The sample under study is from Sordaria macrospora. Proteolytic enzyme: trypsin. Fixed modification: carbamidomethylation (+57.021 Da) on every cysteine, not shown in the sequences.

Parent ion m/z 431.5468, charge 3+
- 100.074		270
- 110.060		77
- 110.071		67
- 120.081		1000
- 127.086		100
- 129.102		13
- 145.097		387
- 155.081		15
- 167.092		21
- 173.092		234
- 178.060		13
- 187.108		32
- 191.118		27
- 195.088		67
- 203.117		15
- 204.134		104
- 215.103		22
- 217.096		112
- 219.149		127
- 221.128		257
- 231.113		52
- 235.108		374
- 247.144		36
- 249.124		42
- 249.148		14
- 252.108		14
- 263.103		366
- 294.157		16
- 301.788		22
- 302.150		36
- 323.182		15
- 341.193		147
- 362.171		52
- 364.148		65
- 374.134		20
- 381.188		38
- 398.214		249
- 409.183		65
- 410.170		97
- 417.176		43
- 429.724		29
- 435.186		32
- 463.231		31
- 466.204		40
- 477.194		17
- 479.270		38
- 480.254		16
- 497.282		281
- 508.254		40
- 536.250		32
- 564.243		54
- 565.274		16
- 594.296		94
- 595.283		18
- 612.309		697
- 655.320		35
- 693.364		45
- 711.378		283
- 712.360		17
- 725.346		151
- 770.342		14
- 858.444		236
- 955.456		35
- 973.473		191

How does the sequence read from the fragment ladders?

Charge 3+ and m/z 431.5468 put the neutral mass of the precursor at 1291.619 Da.

With water plus a proton (19.018) as the starting point, the y ladder from the C-terminus reads:
y2 204.134: +185.116 = a gap that could be G + K
y3 341.193: +137.059 = H
y4 398.214: +57.021 = G
y5 497.282: +99.068 = V
y6 612.309: +115.027 = D
y7 711.378: +99.069 = V
y8 858.444: +147.066 = F
y9 973.473: +115.029 = D
From the final y ion to the whole peptide (MH+): 319.15 = a gap that could be R + Y

b series, read from the N-terminus, starting from a proton (1.007):
b2 173.092: +172.085 = a gap that could be A + T
b4 435.186: +262.094 = a gap that could be D + F, or M + M

Given the precursor mass, the b ion at 173.092 and the y ion at 973.473 break bonds that are 147.07 apart: F

Together the steps give <172.085>FDFVDVGH<185.116>, with each open stretch written as its mass.

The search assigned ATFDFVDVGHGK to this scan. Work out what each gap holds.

172.085 Da is AT, whose residues add up to 172.085.
185.116 Da is GK, whose residues add up to 185.116.
The whole peptide comes to 1291.620 Da, against 1291.619 measured.

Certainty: high
Fragment ions:
204.134 y2
341.193 y3
398.214 y4
497.282 y5
249.148 y5++
612.309 y6
711.378 y7
858.444 y8
429.724 y8++
973.473 y9
173.092 b2
435.186 b4
129.102 y1-H2O
187.108 y2-NH3
323.182 y3-H2O
381.188 y4-NH3
480.254 y5-NH3
594.296 y6-H2O
595.283 y6-NH3
693.364 y7-H2O
955.456 y9-H2O
155.081 b2-H2O
302.150 b3-H2O
417.176 b4-H2O
564.243 b5-H2O
536.250 b10-H2O++
145.097 a2
167.092 internal GH-CO
195.088 internal GH
215.103 internal VD
219.149 internal FV-CO
221.128 internal TF-CO
231.113 internal TF-H2O
235.108 internal FD-CO
247.144 internal FV
249.124 internal TF
252.108 internal GHG
263.103 internal FD
294.157 internal VGH
362.171 internal DFV
364.148 internal TFD
409.183 internal DVGH
410.170 internal FDF
477.194 internal DFVD
110.071 H immonium
120.081 F immonium